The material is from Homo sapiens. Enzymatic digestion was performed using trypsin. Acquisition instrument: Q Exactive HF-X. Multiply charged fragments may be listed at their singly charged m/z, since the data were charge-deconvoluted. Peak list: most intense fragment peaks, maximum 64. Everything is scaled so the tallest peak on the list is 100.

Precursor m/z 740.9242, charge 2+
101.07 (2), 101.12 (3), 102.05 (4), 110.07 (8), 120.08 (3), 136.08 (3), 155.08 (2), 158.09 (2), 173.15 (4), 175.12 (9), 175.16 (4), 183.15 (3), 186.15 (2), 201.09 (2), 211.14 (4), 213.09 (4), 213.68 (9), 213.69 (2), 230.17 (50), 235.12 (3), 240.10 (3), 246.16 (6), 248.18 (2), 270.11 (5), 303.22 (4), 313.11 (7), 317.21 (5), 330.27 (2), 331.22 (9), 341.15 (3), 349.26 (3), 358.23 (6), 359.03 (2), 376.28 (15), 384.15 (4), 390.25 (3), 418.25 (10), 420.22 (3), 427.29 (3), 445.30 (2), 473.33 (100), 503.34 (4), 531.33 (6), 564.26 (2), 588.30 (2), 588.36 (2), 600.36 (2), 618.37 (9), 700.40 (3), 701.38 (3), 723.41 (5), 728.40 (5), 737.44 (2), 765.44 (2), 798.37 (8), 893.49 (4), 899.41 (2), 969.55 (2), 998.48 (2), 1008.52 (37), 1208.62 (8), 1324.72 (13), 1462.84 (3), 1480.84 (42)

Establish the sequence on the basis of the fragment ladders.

Precursor neutral mass is 1479.834 Da (m/z 740.9242, charge state 2+).

Series: y; read from: C-terminus; start: water plus a proton (19.018):
y1 376.28: +357.26 = K(+229.16)
y2 473.33: +97.05 = P
y3 588.36: +115.03 = D
From the last y ion to the whole peptide (MH+): 892.48 = an unread stretch

The b ions, taken from the N-terminus, build up from a proton (1.007):
b1 331.22: +330.21 = T with the terminal +229.16
b2 418.25: +87.03 = S
b3 531.33: +113.08 = L/I
b4 618.37: +87.04 = S
b5 765.44: +147.07 = F
b6 893.49: +128.05 = Q
b7 1008.52: +115.03 = D
Between the last b ion and the whole peptide (MH+ - H2O): 454.31 = a gap, perhaps K(+229.16) + P

Peptide match [TMT6plex]-TSLSFQDPK[TMT6plex]; calc. mass 1479.834 Da. The steps do not tell L from I, so the letters chosen there are not shown by the ladders.

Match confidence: 99%
Peak assignments:
101.07 immonium Q
120.08 immonium F
213.09 int DP
230.17 whole tag
303.22 a1
331.22 b1
341.15 int QDP
376.28 y1
390.25 a2
418.25 b2
473.33 y2
503.34 a3
531.33 b3
588.36 y3
600.36 b4-H2O
618.37 b4
737.44 a5
765.44 b5
893.49 b6
1008.52 b7
1480.84 precursor